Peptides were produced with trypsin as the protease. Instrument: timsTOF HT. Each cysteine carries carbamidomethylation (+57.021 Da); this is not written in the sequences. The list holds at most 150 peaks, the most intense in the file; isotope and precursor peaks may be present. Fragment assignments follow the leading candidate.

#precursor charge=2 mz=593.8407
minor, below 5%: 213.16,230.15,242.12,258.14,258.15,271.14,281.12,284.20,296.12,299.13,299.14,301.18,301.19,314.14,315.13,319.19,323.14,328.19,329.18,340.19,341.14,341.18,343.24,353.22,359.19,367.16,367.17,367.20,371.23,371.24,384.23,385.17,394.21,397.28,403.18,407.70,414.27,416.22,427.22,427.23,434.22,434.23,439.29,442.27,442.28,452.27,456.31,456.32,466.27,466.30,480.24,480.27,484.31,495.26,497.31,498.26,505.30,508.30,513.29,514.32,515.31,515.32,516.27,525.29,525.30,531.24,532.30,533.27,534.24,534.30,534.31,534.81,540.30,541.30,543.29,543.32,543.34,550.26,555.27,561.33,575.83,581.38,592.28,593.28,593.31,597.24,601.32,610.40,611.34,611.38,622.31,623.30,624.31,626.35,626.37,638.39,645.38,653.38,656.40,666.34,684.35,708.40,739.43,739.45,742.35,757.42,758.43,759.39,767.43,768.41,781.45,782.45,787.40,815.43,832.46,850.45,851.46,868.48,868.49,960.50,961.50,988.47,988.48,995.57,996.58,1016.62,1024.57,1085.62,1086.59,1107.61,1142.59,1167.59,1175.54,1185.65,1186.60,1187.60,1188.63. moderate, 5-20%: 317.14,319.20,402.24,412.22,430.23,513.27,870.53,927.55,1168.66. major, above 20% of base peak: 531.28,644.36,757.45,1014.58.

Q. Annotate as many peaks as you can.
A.
319.20,y3 +TAK
434.22,y4 +D
531.28,y5 +P
644.36,y6 +I
757.45,y7 +I
870.53,y8 +I
927.55,y9 +G
1014.58,y10 +S
1085.62,y11 +A
317.14,b4
430.23,b5 +I
543.32,b6 +I
656.40,b7 +I
868.48,b9 +PD
301.19,y3-H2O
416.22,y4-H2O
513.27,y5-H2O
626.35,y6-H2O
739.43,y7-H2O
996.58,y10-H2O
534.31,y11-H2O++
242.12,b3-H2O
299.13,b4-H2O
412.22,b5-H2O
525.30,b6-H2O
638.39,b7-H2O
402.24,a5
515.32,a6
314.14,PDT internal
371.23,SGII internal
385.17,PDTA internal
397.28,GIII internal
427.22,IPDT internal

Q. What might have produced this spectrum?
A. TASGIIIPDTAK
Est. probability: 99%
Alternatives: -